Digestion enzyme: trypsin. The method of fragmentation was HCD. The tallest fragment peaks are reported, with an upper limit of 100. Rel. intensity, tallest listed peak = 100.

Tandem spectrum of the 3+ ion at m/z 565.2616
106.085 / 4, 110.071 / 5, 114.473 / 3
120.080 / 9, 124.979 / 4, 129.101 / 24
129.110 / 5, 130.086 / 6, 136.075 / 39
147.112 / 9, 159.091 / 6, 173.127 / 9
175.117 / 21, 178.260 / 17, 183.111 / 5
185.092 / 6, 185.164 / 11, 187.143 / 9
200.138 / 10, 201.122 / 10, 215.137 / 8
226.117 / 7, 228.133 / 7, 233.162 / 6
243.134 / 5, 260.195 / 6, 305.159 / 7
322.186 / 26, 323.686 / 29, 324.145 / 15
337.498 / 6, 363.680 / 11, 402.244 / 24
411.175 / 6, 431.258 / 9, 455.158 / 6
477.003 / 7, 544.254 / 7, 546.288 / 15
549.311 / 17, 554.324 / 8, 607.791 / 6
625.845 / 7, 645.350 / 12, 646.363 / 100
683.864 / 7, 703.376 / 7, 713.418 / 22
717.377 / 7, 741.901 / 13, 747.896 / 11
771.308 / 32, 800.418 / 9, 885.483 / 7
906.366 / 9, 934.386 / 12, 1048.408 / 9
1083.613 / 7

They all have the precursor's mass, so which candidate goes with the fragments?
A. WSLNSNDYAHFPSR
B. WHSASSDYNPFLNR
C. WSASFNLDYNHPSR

Final answer: B, WHSASSDYNPFLNR. Counting the matched b and y ions gives 1 for A, 9 for B and 1 for C.

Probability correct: 99%
Peak assignments: 110.07 = Imm-H, 120.08 = Imm-F, 136.08 = Imm-Y, 159.09 = Imm-W, 175.12 = y1, 200.14 = int. LN-CO, 228.13 = int. LN, 323.69 = y5²⁺, 324.15 = b2, 402.24 = y3, 411.18 = b3, 549.31 = y4, 646.36 = y5, 771.31 = b7, 1048.41 = b9